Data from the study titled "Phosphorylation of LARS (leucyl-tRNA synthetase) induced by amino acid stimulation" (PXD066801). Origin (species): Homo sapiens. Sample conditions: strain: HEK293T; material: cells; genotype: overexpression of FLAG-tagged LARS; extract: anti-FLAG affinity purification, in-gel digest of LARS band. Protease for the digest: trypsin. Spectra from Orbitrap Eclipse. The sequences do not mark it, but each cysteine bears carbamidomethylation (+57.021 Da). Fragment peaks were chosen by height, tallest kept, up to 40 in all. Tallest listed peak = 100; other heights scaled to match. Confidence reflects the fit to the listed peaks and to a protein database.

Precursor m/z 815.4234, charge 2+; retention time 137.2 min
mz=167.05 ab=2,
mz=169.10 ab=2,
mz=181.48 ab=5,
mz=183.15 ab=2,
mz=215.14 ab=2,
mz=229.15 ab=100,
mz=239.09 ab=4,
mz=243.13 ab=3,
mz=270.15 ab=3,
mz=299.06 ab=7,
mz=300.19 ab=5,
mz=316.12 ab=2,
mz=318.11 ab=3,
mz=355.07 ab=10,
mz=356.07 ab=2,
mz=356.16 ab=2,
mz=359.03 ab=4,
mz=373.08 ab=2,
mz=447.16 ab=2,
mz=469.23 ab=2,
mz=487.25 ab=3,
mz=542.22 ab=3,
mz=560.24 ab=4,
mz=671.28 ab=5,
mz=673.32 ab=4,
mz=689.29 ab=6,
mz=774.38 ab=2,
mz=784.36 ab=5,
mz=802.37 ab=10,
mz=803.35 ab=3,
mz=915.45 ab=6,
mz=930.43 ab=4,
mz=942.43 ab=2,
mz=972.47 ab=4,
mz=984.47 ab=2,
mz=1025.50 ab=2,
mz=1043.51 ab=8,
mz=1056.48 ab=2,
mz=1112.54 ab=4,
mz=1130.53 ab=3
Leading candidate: ELMGEEILGASLSAPL - almost certain
PTMs: none | Formula: C71H120N16O25S | Theoretical neutral mass: 1628.8331 Da | Error: -0.5 ppm | Explained intensity: 75% | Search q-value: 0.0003 | Protein: Leucine--tRNA ligase, cytoplasmic (LARS1, Q9P2J5) | Protein positions: 351-366 | Species: Homo sapiens | Specificity: one end was not made by the enzyme | Residues whose order the peaks leave open: E1-L2, M3-E5, L12-S13, P15-L16
Peak annotations: 229.15: y2, 802.37: b7, 1043.51: b10, 689.29: b6, 915.45: b8, 784.36: b7-H2O, 300.19: y3, 671.28: b6-H2O, 972.47: b9, 1112.54: b11-H2O, 560.24: b5, 243.13: b2, 1130.53: b11, 318.11: int MGE, 542.22: b5-H2O, 356.16: b3-H2O, 447.16: int MGEE, 316.12: int GEE, 215.14: a2, 1025.50: b10-H2O, 169.10: int AP